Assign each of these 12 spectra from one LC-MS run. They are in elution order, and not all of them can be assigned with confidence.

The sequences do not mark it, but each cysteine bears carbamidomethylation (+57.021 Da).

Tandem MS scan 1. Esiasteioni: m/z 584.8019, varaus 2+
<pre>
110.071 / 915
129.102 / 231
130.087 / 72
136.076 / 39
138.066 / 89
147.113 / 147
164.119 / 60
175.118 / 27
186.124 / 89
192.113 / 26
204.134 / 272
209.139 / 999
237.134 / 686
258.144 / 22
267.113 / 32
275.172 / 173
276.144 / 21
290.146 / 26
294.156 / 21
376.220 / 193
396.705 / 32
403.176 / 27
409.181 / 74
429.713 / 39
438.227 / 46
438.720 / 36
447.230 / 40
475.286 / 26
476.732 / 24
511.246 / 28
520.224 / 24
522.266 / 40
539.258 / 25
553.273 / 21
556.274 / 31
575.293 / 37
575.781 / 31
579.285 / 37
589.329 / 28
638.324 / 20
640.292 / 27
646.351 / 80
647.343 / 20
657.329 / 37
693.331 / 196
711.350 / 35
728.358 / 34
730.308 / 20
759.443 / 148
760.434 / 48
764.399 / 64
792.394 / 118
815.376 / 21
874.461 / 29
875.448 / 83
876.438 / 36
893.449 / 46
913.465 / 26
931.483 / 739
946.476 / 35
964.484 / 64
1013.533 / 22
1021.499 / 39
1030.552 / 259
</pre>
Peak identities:
ion	m/z
y1 +K	147.113
y2 +G	204.134
y3 +A	275.172
y4 +T	376.220
y5 +V	475.286
y6 +N	589.329
y7 +G	646.351
y8 +L	759.443
y9 +D	874.461
y10 +G	931.483
y11 +V	1030.552
b2 +HV	237.134
b3 +G	294.156
b4 +D	409.181
b5 +L	522.266
b6 +G	579.285
b6++	290.146
b7 +N	693.331
b8 +V	792.394
b8++	396.705
b9 +T	893.449
b9++	447.230
b10 +A	964.484
b11 +G	1021.499
y1-H2O	129.102
y1-NH3	130.087
y2-H2O	186.124
y3-NH3	258.144
y10-H2O	913.465
y11-NH3	1013.533
b3-H2O	276.144
b10-H2O	946.476
a2	209.139
a8	764.399
H immonium	110.071
Candidates:
  HVGDLGNVTAGK isolated at M+1 (fairly high, 90%)
Protein's organism: Mus musculus

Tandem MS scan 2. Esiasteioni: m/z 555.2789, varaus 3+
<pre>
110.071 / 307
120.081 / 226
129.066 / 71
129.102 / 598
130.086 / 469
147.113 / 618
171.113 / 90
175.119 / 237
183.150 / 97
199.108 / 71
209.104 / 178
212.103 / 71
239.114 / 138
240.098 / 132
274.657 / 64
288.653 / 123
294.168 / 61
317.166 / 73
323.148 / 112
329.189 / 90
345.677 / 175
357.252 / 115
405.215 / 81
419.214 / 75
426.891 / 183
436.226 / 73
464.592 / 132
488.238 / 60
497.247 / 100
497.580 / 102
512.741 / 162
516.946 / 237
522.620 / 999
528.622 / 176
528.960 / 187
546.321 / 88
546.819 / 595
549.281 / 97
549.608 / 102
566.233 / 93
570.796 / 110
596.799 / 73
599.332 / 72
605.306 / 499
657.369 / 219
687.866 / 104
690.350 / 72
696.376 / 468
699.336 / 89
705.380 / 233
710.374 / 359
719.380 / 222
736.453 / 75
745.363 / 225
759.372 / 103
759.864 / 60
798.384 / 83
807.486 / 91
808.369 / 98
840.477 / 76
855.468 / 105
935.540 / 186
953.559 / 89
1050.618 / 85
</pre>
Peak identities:
ion	m/z
y1 +K	147.113
y3 +PI	357.252
b2 +HR	294.168
b5++ +APN	288.653
b6++ +G	317.166
b7 +G	690.350
b7++	345.677
b8++ +F	419.214
b10++ +FR	570.796
b13++ +S(+79.97)PI	759.372
y1-H2O	129.102
y1-NH3	130.086
y6-H2O++	405.215
b11-H3PO4++	605.306
b13-H3PO4++	710.374
parent-H3PO4+++	522.620
parent-H2O+++	549.281
parent-NH3+++	549.608
PN internal	212.103
H immonium	110.071
F immonium	120.081
Candidates:
  HRAPNGGFFRS(+79.97)PIK (high, 99%)

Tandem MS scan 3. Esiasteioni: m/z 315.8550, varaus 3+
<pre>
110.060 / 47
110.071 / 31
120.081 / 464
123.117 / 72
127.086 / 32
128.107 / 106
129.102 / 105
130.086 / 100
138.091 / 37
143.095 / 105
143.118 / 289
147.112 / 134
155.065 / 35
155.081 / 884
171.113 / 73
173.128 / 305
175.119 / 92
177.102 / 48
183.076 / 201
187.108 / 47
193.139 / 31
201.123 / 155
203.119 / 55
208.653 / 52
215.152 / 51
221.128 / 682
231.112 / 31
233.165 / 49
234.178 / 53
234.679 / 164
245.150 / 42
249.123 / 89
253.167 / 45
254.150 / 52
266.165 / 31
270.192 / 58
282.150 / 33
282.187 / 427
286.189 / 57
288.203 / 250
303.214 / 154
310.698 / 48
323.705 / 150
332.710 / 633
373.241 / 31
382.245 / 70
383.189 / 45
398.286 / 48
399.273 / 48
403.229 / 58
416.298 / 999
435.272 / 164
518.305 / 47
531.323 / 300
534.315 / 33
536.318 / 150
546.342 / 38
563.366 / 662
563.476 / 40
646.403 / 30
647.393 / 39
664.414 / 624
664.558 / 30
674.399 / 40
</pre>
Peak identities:
ion	m/z
y1 +K	147.112
y2 +R	303.214
y3 +L	416.298
y3++	208.653
y4 +F	563.366
y4++	282.187
y5 +T	664.414
y5++	332.710
y6++ +V	382.245
b2 +(-18.01)-EA	183.076
b4 +VT	383.189
y1-H2O	129.102
y1-NH3	130.086
y2-NH3	286.189
y3-H2O	398.286
y3-NH3	399.273
y4-NH3	546.342
y5-H2O	646.403
y5-NH3	647.393
y5-H2O++	323.705
y6-H2O++	373.241
a2	155.081
a3	254.150
AV-CO internal	143.118
AV internal	171.113
VT-CO internal	173.128
VT internal	201.123
TF-CO internal	221.128
TF-H2O internal	231.112
TF internal	249.123
LR internal	270.192
TFLR internal	518.305
F immonium	120.081
Candidates:
  (-18.01)-EAVTFLRK (medium, 75%)
  none of these (very low, 25%)

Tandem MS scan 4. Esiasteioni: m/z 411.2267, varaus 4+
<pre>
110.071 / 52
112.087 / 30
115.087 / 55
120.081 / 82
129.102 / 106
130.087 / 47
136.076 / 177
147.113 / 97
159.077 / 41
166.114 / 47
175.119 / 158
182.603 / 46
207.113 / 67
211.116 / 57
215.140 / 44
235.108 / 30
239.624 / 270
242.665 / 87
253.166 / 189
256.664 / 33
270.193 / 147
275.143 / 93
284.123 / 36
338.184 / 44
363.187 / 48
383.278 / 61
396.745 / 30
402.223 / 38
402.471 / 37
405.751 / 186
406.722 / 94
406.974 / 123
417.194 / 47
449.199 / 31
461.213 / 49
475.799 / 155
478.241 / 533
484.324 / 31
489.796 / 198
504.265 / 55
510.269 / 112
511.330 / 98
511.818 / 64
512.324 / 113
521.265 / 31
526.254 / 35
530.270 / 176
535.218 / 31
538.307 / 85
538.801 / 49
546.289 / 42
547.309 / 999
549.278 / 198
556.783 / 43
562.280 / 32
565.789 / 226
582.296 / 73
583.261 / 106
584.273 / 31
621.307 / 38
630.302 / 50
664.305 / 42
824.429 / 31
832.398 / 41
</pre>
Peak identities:
ion	m/z
y1 +R	175.119
y2 +Y	338.184
y3++ +T(-18.01)	211.116
y4 +G	478.241
y4++	239.624
y5 +A	549.278
y5++	275.143
y6 +D	664.305
y8 +PA	832.398
y10++ +AR	530.270
y11++ +A	565.789
y14+++ +RLE	510.269
b2 +LR	270.193
b3 +L	383.278
b4 +E	512.324
b4++	256.664
b7++ +AAR	405.751
b9++ +PA	489.796
b10++ +D	547.309
y4-NH3	461.213
y10-H2O++	521.265
y11-H2O++	556.783
y12-H2O++	621.307
b2-NH3	253.166
b7-H2O++	396.745
b10-H2O++	538.307
b10-NH3++	538.801
a4	484.324
parent-H2O++++	406.722
parent-NH3++++	406.974
PAD internal	284.123
R-NH3 immonium	112.087
Y immonium	136.076
Candidates:
  LRLEAARPADAGT(-18.01)YR (fairly high, 90%)
Protein's organism: Mus musculus

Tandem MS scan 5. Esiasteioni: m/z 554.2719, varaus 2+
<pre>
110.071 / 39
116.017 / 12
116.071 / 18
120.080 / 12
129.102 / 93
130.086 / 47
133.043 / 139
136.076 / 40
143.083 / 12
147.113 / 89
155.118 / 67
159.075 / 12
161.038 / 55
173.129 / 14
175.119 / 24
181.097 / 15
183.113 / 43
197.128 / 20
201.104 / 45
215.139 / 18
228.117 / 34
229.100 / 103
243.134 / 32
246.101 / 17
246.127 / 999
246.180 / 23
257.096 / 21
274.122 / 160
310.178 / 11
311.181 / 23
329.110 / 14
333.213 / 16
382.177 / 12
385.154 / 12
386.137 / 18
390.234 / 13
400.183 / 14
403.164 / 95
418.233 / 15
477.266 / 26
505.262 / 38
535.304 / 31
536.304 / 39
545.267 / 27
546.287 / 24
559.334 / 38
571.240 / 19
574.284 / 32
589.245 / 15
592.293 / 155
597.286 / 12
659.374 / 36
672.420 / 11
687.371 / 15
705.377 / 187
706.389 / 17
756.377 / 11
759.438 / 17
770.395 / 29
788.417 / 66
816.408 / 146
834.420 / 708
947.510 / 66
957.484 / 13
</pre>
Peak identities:
ion	m/z
y1 +K	147.113
y2 +V	246.180
y3 +S	333.213
y4 +G	390.234
y5 +S(+27.99)	505.262
y6 +S	592.293
y7 +L	705.377
y8 +E	834.420
y9 +I	947.510
b2 +CI	274.122
b3 +E	403.164
y1-H2O	129.102
y1-NH3	130.086
y6-H2O	574.284
y7-H2O	687.371
y8-H2O	816.408
b3-H2O	385.154
a1	133.043
a2	246.127
parent-H2O++	545.267
IE-CO internal	215.139
IE internal	243.134
Candidates:
  CIELSS(+27.99)GSVK (low, 45%)
  CIELS(+27.99)SGSVK (low, 45%)
These differ only in where the modification sits.

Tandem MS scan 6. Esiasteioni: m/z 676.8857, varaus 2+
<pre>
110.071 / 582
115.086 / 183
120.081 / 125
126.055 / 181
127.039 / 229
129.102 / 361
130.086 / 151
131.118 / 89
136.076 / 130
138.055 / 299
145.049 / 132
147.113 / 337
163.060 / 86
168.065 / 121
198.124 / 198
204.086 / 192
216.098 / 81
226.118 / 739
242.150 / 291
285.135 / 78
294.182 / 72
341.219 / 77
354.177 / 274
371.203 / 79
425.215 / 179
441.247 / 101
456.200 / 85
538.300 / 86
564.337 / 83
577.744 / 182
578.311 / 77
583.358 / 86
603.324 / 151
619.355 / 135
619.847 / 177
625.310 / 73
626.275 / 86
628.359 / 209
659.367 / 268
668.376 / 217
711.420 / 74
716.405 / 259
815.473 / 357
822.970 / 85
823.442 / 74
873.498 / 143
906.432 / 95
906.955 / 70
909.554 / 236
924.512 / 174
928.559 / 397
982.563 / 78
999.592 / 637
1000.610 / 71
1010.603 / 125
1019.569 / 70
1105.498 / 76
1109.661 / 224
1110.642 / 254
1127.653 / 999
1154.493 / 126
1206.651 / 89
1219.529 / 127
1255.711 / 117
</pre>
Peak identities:
ion	m/z
y1 +K	147.113
y5	603.324
y6 +I	716.405
y7 +V	815.473
y8 +L	928.559
y9 +A	999.592
y10 +Q	1127.653
y11 +Q	1255.711
y11++	628.359
b2 +PQ	226.118
b3 +Q	354.177
b4 +A	425.215
b5 +L	538.300
b11	1206.651
y1-H2O	129.102
y1-NH3	130.086
y9-NH3	982.563
y11-NH3++	619.847
b6-H2O	619.355
a2	198.124
parent-NH3++	668.376
QQAL internal	441.247
Candidates:
  PQQALVIRNGEK (high, 99%)
Termini: one end was not made by the enzyme

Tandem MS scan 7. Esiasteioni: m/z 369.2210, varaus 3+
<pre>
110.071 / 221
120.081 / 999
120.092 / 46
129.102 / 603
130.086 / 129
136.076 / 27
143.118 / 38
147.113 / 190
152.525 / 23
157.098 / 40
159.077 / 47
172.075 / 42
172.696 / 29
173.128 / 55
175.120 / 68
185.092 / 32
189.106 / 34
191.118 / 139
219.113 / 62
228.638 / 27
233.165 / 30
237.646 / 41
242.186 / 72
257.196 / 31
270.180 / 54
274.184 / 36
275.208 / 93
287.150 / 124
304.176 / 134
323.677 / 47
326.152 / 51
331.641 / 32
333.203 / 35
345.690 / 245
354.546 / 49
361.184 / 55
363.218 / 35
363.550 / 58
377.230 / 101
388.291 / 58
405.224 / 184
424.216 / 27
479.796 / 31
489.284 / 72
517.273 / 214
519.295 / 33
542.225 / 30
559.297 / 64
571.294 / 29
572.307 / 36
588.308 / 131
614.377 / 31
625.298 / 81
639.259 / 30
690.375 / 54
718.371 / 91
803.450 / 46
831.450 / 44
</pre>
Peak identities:
ion	m/z
y1 +K	147.113
y2 +K	275.208
y3 +L	388.291
y8++	479.796
b2 +FR	304.176
b3 +T	405.224
b5 +PS(-18.01)	571.294
b6 +F	718.371
b7 +L	831.450
y1-H2O	129.102
y1-NH3	130.086
y2-H2O	257.196
b2-NH3	287.150
a3	377.230
a6	690.375
parent-H2O+++	363.218
parent-NH3+++	363.550
LK internal	242.186
F immonium	120.081
Candidates:
  FRTPS(-18.01)FLKK (medium, 80%)
  FRT(-18.01)PSFLKK (very low, 5%)
  none of these (very low, 15%)
These differ only in where the modification sits.

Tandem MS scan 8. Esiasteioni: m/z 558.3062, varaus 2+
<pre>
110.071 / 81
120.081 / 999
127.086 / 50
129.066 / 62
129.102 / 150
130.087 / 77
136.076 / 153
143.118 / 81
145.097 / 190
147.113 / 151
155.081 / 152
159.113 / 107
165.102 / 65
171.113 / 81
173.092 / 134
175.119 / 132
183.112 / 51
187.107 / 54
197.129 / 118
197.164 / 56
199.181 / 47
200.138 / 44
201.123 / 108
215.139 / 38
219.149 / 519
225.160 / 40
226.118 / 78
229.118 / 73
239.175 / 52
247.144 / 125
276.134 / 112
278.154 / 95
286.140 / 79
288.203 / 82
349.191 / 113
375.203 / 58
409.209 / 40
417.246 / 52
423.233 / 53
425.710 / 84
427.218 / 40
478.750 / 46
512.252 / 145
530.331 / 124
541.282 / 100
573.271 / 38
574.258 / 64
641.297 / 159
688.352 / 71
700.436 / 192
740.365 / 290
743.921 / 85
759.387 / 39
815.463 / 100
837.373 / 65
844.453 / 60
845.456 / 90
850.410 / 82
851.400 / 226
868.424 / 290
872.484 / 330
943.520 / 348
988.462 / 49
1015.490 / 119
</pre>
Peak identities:
ion	m/z
y1 +R	175.119
y2 +L	288.203
y3 +E	417.246
y4 +I	530.331
y6 +GL	700.436
y7 +D	815.463
y8 +G	872.484
y9 +A	943.520
b2 +AT	173.092
b2-H2O	155.081
b3-H2O	226.118
a2	145.097
DGL internal	286.140
Candidates:
  ATAGDGLIELR (high, 99%)
Termini: one end was not made by the enzyme

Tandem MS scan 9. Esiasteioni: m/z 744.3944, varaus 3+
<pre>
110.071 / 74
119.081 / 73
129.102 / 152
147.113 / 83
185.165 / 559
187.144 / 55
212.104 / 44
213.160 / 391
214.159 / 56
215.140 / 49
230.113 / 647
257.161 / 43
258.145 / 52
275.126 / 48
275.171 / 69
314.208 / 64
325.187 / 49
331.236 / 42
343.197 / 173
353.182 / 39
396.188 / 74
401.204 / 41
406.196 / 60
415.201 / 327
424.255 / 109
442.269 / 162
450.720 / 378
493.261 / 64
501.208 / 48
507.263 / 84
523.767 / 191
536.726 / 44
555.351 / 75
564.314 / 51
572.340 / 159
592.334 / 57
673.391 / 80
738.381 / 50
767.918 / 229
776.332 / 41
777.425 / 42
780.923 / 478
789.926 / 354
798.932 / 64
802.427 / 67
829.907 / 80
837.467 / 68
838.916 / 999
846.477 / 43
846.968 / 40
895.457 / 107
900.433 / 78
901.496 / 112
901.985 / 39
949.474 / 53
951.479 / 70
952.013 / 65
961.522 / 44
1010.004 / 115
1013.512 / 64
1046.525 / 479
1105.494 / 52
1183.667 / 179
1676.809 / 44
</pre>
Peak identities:
ion	m/z
y1 +K	147.113
y2 +Q	275.171
y5 +PSL	572.340
y6 +T	673.391
y7 +E	802.427
y8 +V	901.496
y11 +PGK	1183.667
y11++	592.334
y16	1676.809
y16++	838.916
y17++ +I	895.457
y19++ +TQ	1010.004
b2 +VI	213.160
b3 +T	314.208
b4 +Q	442.269
b5 +I	555.351
y1-H2O	129.102
y2-H2O	257.161
y2-NH3	258.145
y16-H3PO4++	789.926
y16-H2O++	829.907
y17-H3PO4++	846.477
b4-H2O	424.255
a2	185.165
parent-H2O+++	738.381
IT-CO internal	187.144
TQ-H2O internal	212.104
IT internal	215.140
TQ internal	230.113
ITQ-H2O internal	325.187
ITQ internal	343.197
Candidates:
  VITQIPGATS(+79.97)PGKVETPSLQK (fairly high, 85%)
  VITQIPGAT(+79.97)SPGKVETPSLQK (very low, 10%)
These differ only in where the modification sits.
Protein's organism: Mus musculus

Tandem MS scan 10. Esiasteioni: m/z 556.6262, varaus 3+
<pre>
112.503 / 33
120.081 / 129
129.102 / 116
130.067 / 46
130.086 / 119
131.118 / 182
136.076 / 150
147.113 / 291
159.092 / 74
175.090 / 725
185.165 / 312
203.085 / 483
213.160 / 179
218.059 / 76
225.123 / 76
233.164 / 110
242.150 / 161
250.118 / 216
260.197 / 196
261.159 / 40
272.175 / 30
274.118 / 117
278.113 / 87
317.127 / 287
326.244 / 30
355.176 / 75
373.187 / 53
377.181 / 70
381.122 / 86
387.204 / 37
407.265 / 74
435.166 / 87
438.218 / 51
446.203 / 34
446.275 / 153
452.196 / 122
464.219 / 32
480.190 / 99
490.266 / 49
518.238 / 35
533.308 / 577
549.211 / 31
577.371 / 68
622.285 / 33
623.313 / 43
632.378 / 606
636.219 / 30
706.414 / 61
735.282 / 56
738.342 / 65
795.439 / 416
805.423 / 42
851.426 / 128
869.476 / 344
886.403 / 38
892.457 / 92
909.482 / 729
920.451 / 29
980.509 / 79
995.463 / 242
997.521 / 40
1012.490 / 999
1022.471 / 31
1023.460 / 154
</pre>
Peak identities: nothing assigned
Candidates: no reliable match

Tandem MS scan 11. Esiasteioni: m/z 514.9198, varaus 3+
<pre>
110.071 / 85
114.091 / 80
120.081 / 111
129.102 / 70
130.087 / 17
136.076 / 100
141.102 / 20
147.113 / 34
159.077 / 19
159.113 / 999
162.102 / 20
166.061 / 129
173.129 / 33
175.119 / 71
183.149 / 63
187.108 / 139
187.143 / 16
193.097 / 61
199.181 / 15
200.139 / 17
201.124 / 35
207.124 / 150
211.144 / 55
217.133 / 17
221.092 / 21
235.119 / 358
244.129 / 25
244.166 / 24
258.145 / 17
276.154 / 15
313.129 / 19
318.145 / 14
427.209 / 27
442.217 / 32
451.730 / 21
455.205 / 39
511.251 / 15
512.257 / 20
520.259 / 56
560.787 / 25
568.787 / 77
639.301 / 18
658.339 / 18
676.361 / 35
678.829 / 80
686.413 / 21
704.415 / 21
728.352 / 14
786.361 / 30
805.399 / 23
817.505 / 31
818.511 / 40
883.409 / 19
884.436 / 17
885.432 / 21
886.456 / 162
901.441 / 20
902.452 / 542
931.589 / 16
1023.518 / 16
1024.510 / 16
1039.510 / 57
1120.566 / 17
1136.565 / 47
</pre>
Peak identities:
ion	m/z
y1 +R	175.119
y4 +W(+15.99)IW	676.361
y5 +E	805.399
y6 +P	902.452
y6++	451.730
y7 +H	1039.510
y7++	520.259
y8 +P	1136.565
y8++	568.787
y10++ +GY	678.829
b2 +SV	187.108
b3 +G	244.129
y6-H2O	884.436
y6-NH3	885.432
y7-H2O++	511.251
a2	159.113
GY-CO internal	193.097
PH-CO internal	207.124
GY internal	221.092
PH internal	235.119
GYP internal	318.145
GYPH internal	455.205
H immonium	110.071
Y immonium	136.076
Candidates:
  SVGYPHPEW(+15.99)IWR (very low, 35%)
  SVGYPHPEWIW(+15.99)R (very low, 35%)
  none of these (very low, 30%)
These differ only in where the modification sits.

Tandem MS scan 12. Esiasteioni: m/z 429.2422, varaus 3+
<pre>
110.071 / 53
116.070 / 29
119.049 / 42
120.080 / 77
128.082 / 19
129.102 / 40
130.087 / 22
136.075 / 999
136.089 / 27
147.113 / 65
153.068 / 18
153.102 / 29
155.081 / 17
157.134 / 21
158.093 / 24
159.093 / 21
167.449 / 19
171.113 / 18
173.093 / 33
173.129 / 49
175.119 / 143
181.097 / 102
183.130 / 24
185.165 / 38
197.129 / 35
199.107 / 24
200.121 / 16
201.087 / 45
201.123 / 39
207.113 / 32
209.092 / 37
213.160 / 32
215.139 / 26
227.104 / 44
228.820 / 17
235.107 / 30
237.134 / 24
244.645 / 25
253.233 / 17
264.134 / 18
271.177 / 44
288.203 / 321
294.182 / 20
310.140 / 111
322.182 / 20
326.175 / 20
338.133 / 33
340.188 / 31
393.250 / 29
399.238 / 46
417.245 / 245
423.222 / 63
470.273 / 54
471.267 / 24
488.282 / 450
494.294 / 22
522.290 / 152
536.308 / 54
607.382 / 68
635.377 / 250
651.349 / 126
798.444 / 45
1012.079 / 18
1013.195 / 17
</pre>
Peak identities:
ion	m/z
y1 +R	175.119
y2 +L	288.203
y3 +E	417.245
y4 +A	488.282
y4++	244.645
y5 +Y	651.349
y5++	326.175
b2 +VL	213.160
b4 +T(-18.01)P	393.250
b5 +E	522.290
b6 +L	635.377
b7 +Y	798.444
y1-NH3	158.093
y2-NH3	271.177
y3-H2O	399.238
y3-H2O++	200.121
y4-H2O	470.273
a2	185.165
a5	494.294
a6	607.382
T(-18.01)P-CO internal	153.102
AE-CO internal	173.093
T(-18.01)P internal	181.097
LT(-18.01) internal	197.129
PE-CO internal	199.107
AE internal	201.087
YA-CO internal	207.113
PE-H2O internal	209.092
PE internal	227.104
YA internal	235.107
LT(-18.01)P internal	294.182
T(-18.01)PE internal	310.140
PEL internal	340.188
LT(-18.01)PE internal	423.222
Y immonium	136.075
Candidates:
  VLT(-18.01)PELYAELR (medium, 75%)
  VLTPE(-18.01)LYAELR (very low, 10%)
These differ only in where the modification sits.

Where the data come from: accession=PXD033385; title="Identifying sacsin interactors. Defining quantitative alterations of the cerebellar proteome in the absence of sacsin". Species in the dataset: Homo sapiens and Mus musculus. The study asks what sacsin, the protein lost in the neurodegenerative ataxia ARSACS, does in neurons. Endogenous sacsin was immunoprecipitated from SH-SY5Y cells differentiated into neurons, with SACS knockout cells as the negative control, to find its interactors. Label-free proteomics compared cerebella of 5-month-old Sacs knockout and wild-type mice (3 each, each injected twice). The sample: strain: C57BL/6; material: cerebellum; genotype: Sacs knockout; extract: whole tissue lysate (8 M urea); method: Orbitrap Exploris 480. Enzyme used for proteolysis: trypsin. The fragments were produced by HCD.